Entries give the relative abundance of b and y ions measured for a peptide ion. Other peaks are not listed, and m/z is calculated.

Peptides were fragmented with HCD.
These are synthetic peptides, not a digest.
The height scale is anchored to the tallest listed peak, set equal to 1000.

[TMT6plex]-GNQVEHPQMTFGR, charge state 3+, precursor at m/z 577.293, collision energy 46
```text
529.293;1000 [b(3)+]
401.235;370 [b(2)+]
628.362;300 [b(4)+]
757.404;280 [b(5)+]
175.119;250 [y(1)+]
611.297;200 [y(5)+]
836.408;200 [y(7)+]
287.192;130 [b(1)+]
480.257;130 [y(4)+]
739.356;120 [y(6)+]
722.344;110 [y(12)++]
379.209;90 [y(3)+]
232.140;60 [y(2)+]
447.735;30 [b(6)++]
306.152;20 [y(5)++]
560.291;20 [b(8)++]
894.463;20 [b(6)+]
496.262;10 [b(7)++]
973.467;10 [y(8)+]
1102.510;10 [y(9)+]
```

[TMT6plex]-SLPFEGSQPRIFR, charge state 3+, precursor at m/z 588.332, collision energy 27
```text
480.772;1000 [y(8)++]
803.450;360 [b(5)+]
175.119;240 [y(1)+]
430.286;230 [b(2)+]
667.354;190 [y(11)++]
794.938;180 [b(12)++]
674.407;110 [b(4)+]
317.202;80 [b(1)+]
344.716;60 [y(5)++]
723.896;40 [y(12)++]
322.187;30 [y(2)+]
664.862;30 [b(10)++]
721.404;30 [b(11)++]
860.472;30 [b(6)+]
1075.562;30 [b(8)+]
408.746;20 [y(6)++]
435.271;20 [y(3)+]
452.262;20 [y(7)++]
947.504;20 [b(7)+]
545.294;10 [y(9)++]
```

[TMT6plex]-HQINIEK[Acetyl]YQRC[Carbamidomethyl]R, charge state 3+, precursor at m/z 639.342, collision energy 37
```text
361.711;1000 [b(4)++]
495.288;750 [b(2)+]
476.743;730 [y(6)++]
367.229;620 [b(1)+]
775.399;550 [y(11)++]
175.119;520 [y(1)+]
722.415;500 [b(4)+]
608.372;330 [b(3)+]
248.147;310 [b(2)++]
964.541;260 [b(6)+]
304.690;240 [b(3)++]
711.370;230 [y(10)++]
335.150;170 [y(2)+]
418.253;160 [b(5)++]
654.828;160 [y(9)++]
835.499;150 [b(5)+]
482.774;100 [b(6)++]
567.827;90 [b(7)++]
791.439;80 [b(10)++]
597.806;70 [y(8)++]
952.478;70 [y(6)+]
619.309;50 [y(4)+]
782.373;50 [y(5)+]
1081.521;50 [y(7)+]
184.118;40 [b(1)++]
246.129;40 [y(3)++]
541.264;40 [y(7)++]
```

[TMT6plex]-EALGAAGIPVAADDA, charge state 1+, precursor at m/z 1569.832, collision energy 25
```text
912.535;1000 [b(8)+]
799.451;270 [b(7)+]
658.304;210 [y(7)+]
742.430;170 [b(6)+]
671.393;90 [b(5)+]
1108.656;70 [b(10)+]
430.250;60 [b(2)+]
1179.693;30 [b(11)+]
1250.731;30 [b(12)+]
1365.758;20 [b(13)+]
1480.785;20 [b(14)+]
462.183;10 [y(5)+]
828.410;10 [y(9)+]
```

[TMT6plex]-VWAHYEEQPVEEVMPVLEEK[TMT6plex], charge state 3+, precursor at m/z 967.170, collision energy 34
```text
943.566;1000 [y(6)+]
636.814;700 [b(8)++]
863.917;480 [b(12)++]
1272.621;340 [b(8)+]
1074.607;310 [y(7)+]
572.785;270 [b(7)++]
799.396;270 [b(11)++]
747.445;240 [y(4)+]
634.361;210 [y(3)+]
376.276;200 [y(1)+]
734.875;190 [b(10)++]
505.318;180 [y(2)+]
685.341;170 [b(9)++]
723.414;170 [b(4)+]
508.264;160 [b(6)++]
586.355;130 [b(3)+]
362.211;120 [b(4)++]
913.452;120 [b(13)++]
1144.562;120 [b(7)+]
1015.520;100 [b(6)+]
472.287;90 [y(6)++]
886.477;90 [b(5)+]
1173.675;80 [y(8)+]
443.742;60 [b(5)++]
846.513;50 [y(5)+]
1302.718;50 [y(9)+]
1431.760;50 [y(10)+]
329.239;40 [b(1)+]
515.318;40 [b(2)+]
1627.881;40 [y(12)+]
537.807;30 [y(7)++]
```

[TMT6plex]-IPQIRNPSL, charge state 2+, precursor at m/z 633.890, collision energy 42
```text
343.254;1000 [b(1)+]
924.526;680 [y(8)+]
568.366;320 [b(3)+]
419.279;240 [b(5)++]
316.187;190 [y(3)+]
681.450;90 [b(4)+]
219.134;80 [y(2)+]
476.301;80 [b(6)++]
586.331;80 [y(5)+]
699.415;50 [y(6)+]
827.473;50 [y(7)+]
430.230;40 [y(4)+]
440.307;30 [b(2)+]
132.102;10 [y(1)+]
524.827;10 [b(7)++]
```

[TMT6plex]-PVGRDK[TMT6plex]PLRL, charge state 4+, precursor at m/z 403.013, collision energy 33
```text
371.238;1000 [b(6)+++]
441.283;944 [b(8)+++]
428.303;889 [y(5)++]
498.340;889 [y(4)+]
485.816;833 [y(6)++]
426.291;667 [b(2)+]
377.724;611 [b(5)++]
483.313;333 [b(3)+]
320.211;278 [b(4)++]
249.674;222 [y(4)++]
132.102;167 [y(1)+]
401.287;167 [y(3)+]
327.223;111 [b(1)+]
288.203;56 [y(2)+]
592.377;56 [y(8)++]
641.911;56 [y(9)++]
```

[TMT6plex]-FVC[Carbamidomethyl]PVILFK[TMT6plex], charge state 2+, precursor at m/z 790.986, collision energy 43
```text
377.239;1000 [b(1)+]
476.307;500 [b(2)+]
636.338;420 [b(3)+]
523.344;410 [y(2)+]
376.276;380 [y(1)+]
636.428;300 [y(3)+]
832.459;300 [b(5)+]
749.512;210 [y(4)+]
1058.627;70 [b(7)+]
733.390;60 [b(4)+]
1105.664;60 [y(7)+]
848.581;30 [y(5)+]
1204.733;30 [y(8)+]
1205.695;20 [b(8)+]
```

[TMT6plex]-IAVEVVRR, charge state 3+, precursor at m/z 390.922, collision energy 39
```text
175.119;1000 [y(1)+]
414.291;940 [b(2)+]
265.182;550 [y(4)++]
343.254;460 [b(1)+]
513.360;350 [b(3)+]
414.756;270 [y(7)++]
642.402;260 [b(4)+]
379.238;80 [y(6)++]
430.288;80 [y(3)+]
215.648;60 [y(3)++]
329.703;60 [y(5)++]
331.220;50 [y(2)+]
529.357;50 [y(4)+]
741.471;50 [b(5)+]
498.824;40 [b(7)++]
658.399;40 [y(5)+]
828.505;40 [y(7)+]
166.114;20 [y(2)++]
757.468;20 [y(6)+]
840.539;10 [b(6)+]
```

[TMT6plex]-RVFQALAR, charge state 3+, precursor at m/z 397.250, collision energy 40
```text
175.119;1000 [y(1)+]
380.737;590 [b(4)++]
430.277;570 [y(4)+]
193.639;360 [b(1)++]
246.156;340 [y(2)+]
359.240;330 [y(3)+]
416.256;310 [b(5)++]
558.336;230 [y(5)+]
705.404;220 [y(6)+]
804.473;190 [y(7)+]
632.408;170 [b(3)+]
760.467;170 [b(4)+]
316.708;110 [b(3)++]
831.504;110 [b(5)+]
472.798;100 [b(6)++]
386.271;60 [b(1)+]
508.316;50 [b(7)++]
243.174;30 [b(2)++]
485.340;20 [b(2)+]
180.124;10 [y(3)++]
```

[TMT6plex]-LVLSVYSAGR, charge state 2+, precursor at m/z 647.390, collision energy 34
```text
343.254;1000 [b(1)+]
951.526;750 [y(9)+]
175.119;700 [y(1)+]
852.457;700 [y(8)+]
442.323;610 [b(2)+]
741.507;410 [b(5)+]
642.439;370 [b(4)+]
739.373;320 [y(7)+]
555.407;250 [b(3)+]
904.570;240 [b(6)+]
991.603;190 [b(7)+]
652.341;130 [y(6)+]
1119.661;110 [b(9)+]
553.273;100 [y(5)+]
303.178;90 [y(3)+]
```

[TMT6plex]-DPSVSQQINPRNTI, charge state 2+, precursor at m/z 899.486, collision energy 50
```text
345.197;1000 [b(1)+]
529.282;220 [b(3)+]
600.346;200 [y(5)+]
628.350;120 [b(4)+]
442.250;80 [b(2)+]
715.382;80 [b(5)+]
843.441;50 [b(6)+]
233.150;30 [y(2)+]
714.389;30 [y(6)+]
971.500;30 [b(7)+]
1453.776;20 [y(13)+]
132.102;10 [y(1)+]
```

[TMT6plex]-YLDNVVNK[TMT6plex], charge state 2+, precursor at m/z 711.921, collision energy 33
```text
621.345;1000 [b(3)+]
393.234;710 [b(1)+]
802.498;580 [y(5)+]
490.319;570 [y(2)+]
589.387;500 [y(3)+]
376.276;450 [y(1)+]
506.318;330 [b(2)+]
735.387;330 [b(4)+]
834.456;310 [b(5)+]
917.525;220 [y(6)+]
1030.609;210 [y(7)+]
933.524;190 [b(6)+]
688.456;150 [y(4)+]
1047.567;80 [b(7)+]
```